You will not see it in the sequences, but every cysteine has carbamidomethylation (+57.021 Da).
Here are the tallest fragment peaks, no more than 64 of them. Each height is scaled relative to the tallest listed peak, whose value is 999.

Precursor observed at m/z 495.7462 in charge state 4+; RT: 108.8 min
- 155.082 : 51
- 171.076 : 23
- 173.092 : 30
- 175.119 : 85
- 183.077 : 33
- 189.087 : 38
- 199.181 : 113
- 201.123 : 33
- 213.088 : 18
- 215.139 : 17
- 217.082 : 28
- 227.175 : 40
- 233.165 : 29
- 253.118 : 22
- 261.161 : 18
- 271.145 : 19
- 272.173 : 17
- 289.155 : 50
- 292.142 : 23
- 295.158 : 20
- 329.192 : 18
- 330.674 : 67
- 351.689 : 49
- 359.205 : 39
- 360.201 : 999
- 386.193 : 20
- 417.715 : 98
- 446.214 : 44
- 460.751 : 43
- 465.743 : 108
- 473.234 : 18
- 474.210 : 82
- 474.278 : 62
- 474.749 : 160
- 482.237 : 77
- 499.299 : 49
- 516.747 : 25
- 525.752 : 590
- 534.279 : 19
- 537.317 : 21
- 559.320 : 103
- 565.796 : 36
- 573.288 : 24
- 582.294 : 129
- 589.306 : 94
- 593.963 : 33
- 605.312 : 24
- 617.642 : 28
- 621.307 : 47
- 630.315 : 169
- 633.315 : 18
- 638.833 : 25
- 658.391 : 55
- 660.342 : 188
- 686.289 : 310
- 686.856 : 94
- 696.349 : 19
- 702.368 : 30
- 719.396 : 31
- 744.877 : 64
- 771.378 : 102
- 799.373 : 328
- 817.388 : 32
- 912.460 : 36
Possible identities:
1. EAGPHPDILSEDPAGYRR 0.99
Molecular formula: C85H130N26O29
Monoisotopic mass: 1978.9497 Da
Precursor error: +3.0 ppm
Share of listed intensity explained: 67%
Cleavages seen: 11 of 17
Assignments:
155.082 → int. GP
173.092 → a2
175.119 → y1
183.077 → b2-H2O
189.087 → int. SE-CO
199.181 → int. IL-CO
201.123 → int. LS
213.088 → int. PD
217.082 → int. SE
227.175 → int. IL
292.142 → int. GPH
351.689 → y6-NH3++
360.201 → y6++
417.715 → y7++
473.234 → y8-H2O++
474.210 → b5-H2O
482.237 → y8++
516.747 → y9-H2O++
525.752 → y9++
534.279 → y4-NH3
573.288 → y10-H2O++
582.294 → y10++
593.963 → y16+++
605.312 → y5-NH3
617.642 → y17+++
638.833 → y11++
686.289 → b7-H2O
696.349 → y12++
702.368 → y6-NH3
719.396 → y6
744.877 → y13++
799.373 → b8-H2O
817.388 → b8
912.460 → b9-H2O

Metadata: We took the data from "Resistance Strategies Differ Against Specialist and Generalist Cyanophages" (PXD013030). Sample details: organism: Synechococcus; treatment: cyanophage infection. Peptides were produced with trypsin as the protease. Data were collected with HCD fragmentation on Q Exactive.